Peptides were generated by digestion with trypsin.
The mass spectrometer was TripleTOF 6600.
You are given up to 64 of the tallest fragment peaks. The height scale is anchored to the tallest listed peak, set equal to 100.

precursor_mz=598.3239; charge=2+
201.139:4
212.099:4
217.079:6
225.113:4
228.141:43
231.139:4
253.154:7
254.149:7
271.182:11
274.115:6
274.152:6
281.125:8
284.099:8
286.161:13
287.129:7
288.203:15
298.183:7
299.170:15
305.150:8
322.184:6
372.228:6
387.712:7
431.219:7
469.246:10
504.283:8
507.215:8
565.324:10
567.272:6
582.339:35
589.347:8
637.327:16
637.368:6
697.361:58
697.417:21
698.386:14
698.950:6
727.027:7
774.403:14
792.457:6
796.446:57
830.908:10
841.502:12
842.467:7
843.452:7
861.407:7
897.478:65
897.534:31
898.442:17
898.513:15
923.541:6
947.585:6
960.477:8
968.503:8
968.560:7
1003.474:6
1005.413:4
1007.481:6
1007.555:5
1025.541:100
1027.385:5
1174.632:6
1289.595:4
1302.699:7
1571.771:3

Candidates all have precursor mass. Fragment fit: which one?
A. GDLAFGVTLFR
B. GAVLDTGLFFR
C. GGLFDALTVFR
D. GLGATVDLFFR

D.

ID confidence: 0.99
Fragment matches: 1025.54 is y9, 897.48 is y7, 697.36 is y5, 796.45 is y6, 228.14 is b3, 582.34 is y4, 299.17 is b4, 469.25 is y3, 565.32 is y4-NH3, 504.28 is y9-H2O++, 305.15 is y2-NH3, 968.50 is y8, 322.18 is y2, 1007.56 is y9-H2O